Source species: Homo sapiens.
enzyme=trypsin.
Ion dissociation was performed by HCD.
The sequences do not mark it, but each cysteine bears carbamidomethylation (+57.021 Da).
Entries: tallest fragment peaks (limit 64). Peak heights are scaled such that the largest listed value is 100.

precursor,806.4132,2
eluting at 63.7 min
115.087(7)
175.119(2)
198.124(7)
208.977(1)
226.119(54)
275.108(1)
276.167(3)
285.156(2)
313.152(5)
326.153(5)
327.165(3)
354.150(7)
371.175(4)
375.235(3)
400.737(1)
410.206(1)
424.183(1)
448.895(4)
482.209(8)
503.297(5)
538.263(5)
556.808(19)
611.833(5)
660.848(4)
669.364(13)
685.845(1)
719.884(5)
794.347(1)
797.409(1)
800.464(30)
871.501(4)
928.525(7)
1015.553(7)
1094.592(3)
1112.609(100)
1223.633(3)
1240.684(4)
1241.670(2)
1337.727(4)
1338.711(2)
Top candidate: (ac)-MTPQPSGAPTVQVTR
Confidence: 99%
Next best: none found
Modifications: acetylation on the N-terminus; Monoisotopic mass: 1610.8086 Da; Mass error: +2.0 ppm; Explained intensity: 90%; Source protein: Neurogenin-3 (NEUROG3, Q9Y4Z2); Position in protein: 1-15; Protein's organism: Homo sapiens; Stretches of unproven order: P3-Q4, P9-V11
Matched peaks:
175.119 y1
198.124 PQ-CO internal
226.119 PQ internal
275.108 b2
276.167 y2
313.152 QPS internal
327.165 TPQ internal
354.150 b3-H2O
375.235 y3
400.737 y7²⁺
410.206 PQPS internal
482.209 b4-H2O
503.297 y4
538.263 PQPSGA internal
556.808 y11²⁺
611.833 y12-H2O²⁺
660.848 y13-NH3²⁺
669.364 y13²⁺
719.884 y14²⁺
794.347 b8-H2O
797.409 parent-H2O²⁺
800.464 y7
871.501 y8
928.525 y9
1015.553 y10
1094.592 y11-H2O
1112.609 y11
1223.633 y12-NH3
1337.727 y13